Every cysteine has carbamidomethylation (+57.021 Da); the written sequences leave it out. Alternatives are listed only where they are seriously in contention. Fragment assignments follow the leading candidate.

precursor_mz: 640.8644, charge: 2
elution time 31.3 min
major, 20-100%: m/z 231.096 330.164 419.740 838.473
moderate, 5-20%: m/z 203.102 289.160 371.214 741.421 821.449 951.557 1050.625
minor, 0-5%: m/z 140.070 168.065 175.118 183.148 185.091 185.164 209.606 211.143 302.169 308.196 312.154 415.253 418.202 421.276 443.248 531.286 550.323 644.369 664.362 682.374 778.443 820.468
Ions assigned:
* 175.118 = y1
* 183.148 = int. IP-CO
* 203.102 = a2
* 211.143 = int. IP
* 231.096 = b2
* 289.160 = y2
* 302.169 = a3
* 308.196 = int. IPP
* 312.154 = b3-H2O
* 330.164 = b3
* 371.214 = y6++
* 415.253 = a4
* 418.202 = y3
* 419.740 = y7++
* 421.276 = int. IPPL
* 443.248 = b4
* 531.286 = y4
* 550.323 = int. PPLIE
* 644.369 = y5
* 664.362 = int. PPLIEN
* 741.421 = y6
* 820.468 = y7-H2O
* 821.449 = y7-NH3
* 838.473 = y7
* 951.557 = y8
* 1050.625 = y9
Leading candidate: TEVIPPLIENR - 99%
Molecular formula: C57H97N15O18
Bond coverage: 9 of 10
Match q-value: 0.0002
From protein: Apolipoprotein B-100 (APOB, P04114)
Residues: 950-960
Species: Homo sapiens
Order not shown by the fragments: T1-E2

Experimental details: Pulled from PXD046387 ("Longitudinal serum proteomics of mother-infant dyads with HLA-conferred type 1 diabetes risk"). organism=Homo sapiens. Sample conditions: material: serum; clinical group: HLA-conferred type 1 diabetes risk; time: time of delivery. The protein sample was treated with trypsin for digestion. The mass spectrometer used was Q Exactive HF, with HCD as the fragmentation method.